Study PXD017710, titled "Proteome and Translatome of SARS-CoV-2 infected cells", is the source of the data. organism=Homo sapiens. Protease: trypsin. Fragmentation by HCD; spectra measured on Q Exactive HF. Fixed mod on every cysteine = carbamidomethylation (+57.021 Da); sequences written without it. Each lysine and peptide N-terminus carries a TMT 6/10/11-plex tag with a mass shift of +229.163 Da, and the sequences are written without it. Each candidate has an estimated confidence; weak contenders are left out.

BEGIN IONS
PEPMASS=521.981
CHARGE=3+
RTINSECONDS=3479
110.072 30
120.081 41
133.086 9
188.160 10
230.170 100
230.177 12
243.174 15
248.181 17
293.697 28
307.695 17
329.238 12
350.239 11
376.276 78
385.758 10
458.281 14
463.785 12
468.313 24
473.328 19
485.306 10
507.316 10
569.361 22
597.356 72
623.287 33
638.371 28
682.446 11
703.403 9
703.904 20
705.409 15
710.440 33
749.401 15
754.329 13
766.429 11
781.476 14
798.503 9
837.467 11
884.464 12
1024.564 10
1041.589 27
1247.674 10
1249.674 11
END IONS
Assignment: VREIAQDFK (prob. 99%)
Mods: only the fixed ones
Calculated monoisotopic mass: 1562.9186 Da
Cleavages seen: 8 of 8
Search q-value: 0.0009
Precursor neutral mass: 1562.921 Da
Termini: one end was not made by the enzyme
Matched peaks: {"imm. F": 120.081, "tag ion": 230.170, "b_2^2": 243.174, "b_3^2": 307.695, "b_1": 329.238, "y_1": 376.276, "b_6^2": 463.785, "b_2-NH3": 468.313, "b_3-NH3": 597.356, "y_3": 638.371, "b_4-NH3": 710.440, "y_4-NH3": 749.401, "y_4": 766.429, "b_5-NH3": 781.476, "b_5": 798.503, "y_5": 837.467, "b_7-NH3": 1024.564, "b_7": 1041.589}